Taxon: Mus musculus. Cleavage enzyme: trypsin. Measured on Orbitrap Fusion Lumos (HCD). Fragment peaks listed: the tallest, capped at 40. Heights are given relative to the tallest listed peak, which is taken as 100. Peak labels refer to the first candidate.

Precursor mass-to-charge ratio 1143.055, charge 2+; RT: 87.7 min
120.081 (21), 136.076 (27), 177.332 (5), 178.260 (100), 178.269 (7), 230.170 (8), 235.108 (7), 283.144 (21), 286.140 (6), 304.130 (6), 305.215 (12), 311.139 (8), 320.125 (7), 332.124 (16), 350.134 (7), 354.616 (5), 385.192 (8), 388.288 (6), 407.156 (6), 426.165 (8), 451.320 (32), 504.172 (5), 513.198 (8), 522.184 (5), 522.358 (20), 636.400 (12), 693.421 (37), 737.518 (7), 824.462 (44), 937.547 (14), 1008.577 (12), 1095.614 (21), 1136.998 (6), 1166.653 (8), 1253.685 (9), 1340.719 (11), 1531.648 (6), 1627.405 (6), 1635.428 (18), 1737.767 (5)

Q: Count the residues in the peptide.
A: Residues: 19.

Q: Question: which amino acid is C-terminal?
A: Lysine, symbol K.

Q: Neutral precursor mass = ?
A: First m/z − 1.00728, then × 2: 2284.095 Da.

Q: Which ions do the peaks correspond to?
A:
y5	824.46
y4	693.42
y1	451.32
Y immonium	136.08
a2	283.14
F immonium	120.08
y8	1095.61
y2	522.36
FDS-H2O internal	332.12
y6	937.55
y3	636.40
y7	1008.58
tag ion	305.22
y11	1340.72
y10	1253.69
b3	426.17
b2	311.14
y9	1166.65
b4	513.20
FGD internal	320.13
FDS internal	350.13
SF internal	235.11
DSFG internal	407.16
GDL internal	286.14

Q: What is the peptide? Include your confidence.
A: YFDSFGDLSSASAIMGNAK[+304.2071]
Match confidence: confident, 99%

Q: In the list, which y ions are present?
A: y1, y2, y3, y4, y5, y6, y7, y8, y9, y10 and y11.

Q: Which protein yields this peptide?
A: Hemoglobin subunit beta-1 (Hbb-b1, P02088), residues 42 to 60; it is shared, with other genes numbering 3.

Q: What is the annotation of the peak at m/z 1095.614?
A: m/z: 1095.614 | Ion: y8 | Description: the last 8 residues (SAIMGNAK), charge 1+

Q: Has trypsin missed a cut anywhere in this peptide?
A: Zero missed sites.